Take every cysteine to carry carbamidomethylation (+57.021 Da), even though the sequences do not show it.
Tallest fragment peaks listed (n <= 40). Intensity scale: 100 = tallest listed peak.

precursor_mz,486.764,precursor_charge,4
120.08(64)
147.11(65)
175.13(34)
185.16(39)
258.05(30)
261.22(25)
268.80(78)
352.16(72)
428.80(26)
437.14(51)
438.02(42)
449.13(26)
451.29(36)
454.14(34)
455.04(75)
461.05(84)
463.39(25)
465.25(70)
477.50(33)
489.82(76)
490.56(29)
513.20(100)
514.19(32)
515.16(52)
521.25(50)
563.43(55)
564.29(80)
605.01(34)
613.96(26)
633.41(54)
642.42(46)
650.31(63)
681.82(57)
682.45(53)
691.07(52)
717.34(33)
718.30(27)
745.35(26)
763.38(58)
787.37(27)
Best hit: ITHLVPGTFSQLESMKR
Est. probability: 0.99
Alternatives: -
Mods: none
Chemical formula: C86H142N24O25S
Theoretical neutral mass: 1943.0299 Da
Bond coverage: 11 of 16
Organism: Mus musculus
Stretches of unproven order: I1-H3, S10-Q11, S14-K16
Peak assignments:
120.08(64) immonium F
147.11(65) ?
175.13(34) y1
185.16(39) ?
258.05(30) ?
261.22(25) y4²⁺
268.80(78) ?
352.16(72) b3
428.80(26) y11³⁺
437.14(51) ?
438.02(42) ?
449.13(26) ?
451.29(36) ?
454.14(34) ?
455.04(75) ?
461.05(84) y12³⁺
463.39(25) ?
465.25(70) b4
477.50(33) ?
489.82(76) y8²⁺
490.56(29) ?
513.20(100) ?
514.19(32) ?
515.16(52) ?
521.25(50) y4
563.43(55) y9²⁺
564.29(80) b5
605.01(34) ?
613.96(26) y10²⁺
633.41(54) ?
642.42(46) y11²⁺
650.31(63) y5
681.82(57) ?
682.45(53) ?
691.07(52) y12²⁺
717.34(33) ?
718.30(27) ?
745.35(26) y6-H2O
763.38(58) y6
787.37(27) ?

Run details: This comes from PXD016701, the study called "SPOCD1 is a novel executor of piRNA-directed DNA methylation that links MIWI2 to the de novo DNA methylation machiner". The sample was taken from Mus musculus. Experimental condition: material: foetal testis; time: embryonic day 16.5; genotype: Spocd1 HA-tagged (Spocd1HA/+); treatment: benzonase; extract: anti-HA immunoprecipitation. Proteins were proteolysed with trypsin. For these measurements the instrument was Orbitrap Fusion Lumos and fragmentation was done by HCD. Fragments were measured at unit resolution, so match them within 0.5 m/z.